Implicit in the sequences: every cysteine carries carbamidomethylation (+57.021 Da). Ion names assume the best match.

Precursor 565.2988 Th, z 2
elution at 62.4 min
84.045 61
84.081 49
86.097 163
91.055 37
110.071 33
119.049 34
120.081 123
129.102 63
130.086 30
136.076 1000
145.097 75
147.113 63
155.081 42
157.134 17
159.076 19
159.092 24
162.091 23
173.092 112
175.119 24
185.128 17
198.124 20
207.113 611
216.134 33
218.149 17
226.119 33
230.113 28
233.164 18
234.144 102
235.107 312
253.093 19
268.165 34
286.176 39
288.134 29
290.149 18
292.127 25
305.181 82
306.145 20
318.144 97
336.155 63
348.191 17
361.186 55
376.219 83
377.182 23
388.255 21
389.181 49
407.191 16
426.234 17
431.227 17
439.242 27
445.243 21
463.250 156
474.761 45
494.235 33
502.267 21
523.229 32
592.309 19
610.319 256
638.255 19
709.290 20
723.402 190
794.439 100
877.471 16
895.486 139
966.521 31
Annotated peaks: 147.113 -> y1 +K, 234.144 -> y2 +S, 305.181 -> y3 +A, 463.250 -> y5 +TG, 610.319 -> y6 +F, 129.102 -> y1-H2O, 130.086 -> y1-NH3, 216.134 -> y2-H2O, 445.243 -> y5-H2O, 592.309 -> y6-H2O, 502.267 -> b5-H2O, 159.076 -> internal-TG, 230.113 -> internal-TGA, 288.134 -> internal-FTG-H2O, 306.145 -> internal-FTG, 348.191 -> internal-VFT, 377.182 -> internal-FTGA, 407.191 -> internal-YGSV, 84.081 -> imm(K-NH3), 86.097 -> imm(L/I), 120.081 -> imm(F), 136.076 -> imm(Y)
Proposed peptides:
#1 LYGSVFTGASK: near certain
Chemical formula: C52H80N12O16; Theoretical neutral mass: 1128.5815 Da; Error: +1.3 ppm; Explained intensity: 46%; Organism: Dicentrarchus labrax; Stretches of unproven order: L1-V5, T7-G8

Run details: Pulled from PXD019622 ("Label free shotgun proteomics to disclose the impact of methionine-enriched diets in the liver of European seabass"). The sample comes from Dicentrarchus labrax. Sample conditions: material: liver; time: 85 days of feeding. The protease here was trypsin. The instrument in this experiment was Q Exactive.